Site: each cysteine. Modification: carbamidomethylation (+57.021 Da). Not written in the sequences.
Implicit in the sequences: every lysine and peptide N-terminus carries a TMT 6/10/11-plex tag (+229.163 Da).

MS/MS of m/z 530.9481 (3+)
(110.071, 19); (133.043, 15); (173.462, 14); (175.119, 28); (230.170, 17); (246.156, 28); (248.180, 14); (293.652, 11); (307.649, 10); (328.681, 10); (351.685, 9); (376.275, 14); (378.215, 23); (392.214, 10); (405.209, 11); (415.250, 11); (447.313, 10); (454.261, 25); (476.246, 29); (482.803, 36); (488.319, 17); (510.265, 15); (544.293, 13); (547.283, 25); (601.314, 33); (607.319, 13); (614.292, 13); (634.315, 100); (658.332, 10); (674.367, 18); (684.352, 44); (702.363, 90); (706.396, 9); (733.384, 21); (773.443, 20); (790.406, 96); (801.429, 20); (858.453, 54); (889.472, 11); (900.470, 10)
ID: ANEGTVGVSAATER - high, 99%
Molecular formula: C62[13C]4H112N19[15N]O25; Calculated mass: 1589.8212 Da; Precursor error: +0.8 ppm; Intensity explained: 64%; Backbone bonds with an ion: 11 of 13; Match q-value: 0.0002; Observed mass: 1589.822 Da; Stretches of unproven order: A1-N2, T12-E13
Peak identities: 175.119 = y1 +R | 405.209 = y3 +TE | 476.246 = y4 +A | 547.283 = y5 +A | 634.315 = y6 +S | 733.384 = y7 +V | 790.406 = y8 +G | 889.472 = y9 +V | 415.250 = b2 +AN | 544.293 = b3 +E | 601.314 = b4 +G | 702.363 = b5 +T | 801.429 = b6 +V | 858.453 = b7 +G | 684.352 = b5-H2O | 674.367 = a5 | 230.170 = whole tag

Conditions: Derived from Homo sapiens. Digestion of the proteins employed trypsin. The instrument in this experiment was Orbitrap Fusion; ions were fragmented by HCD.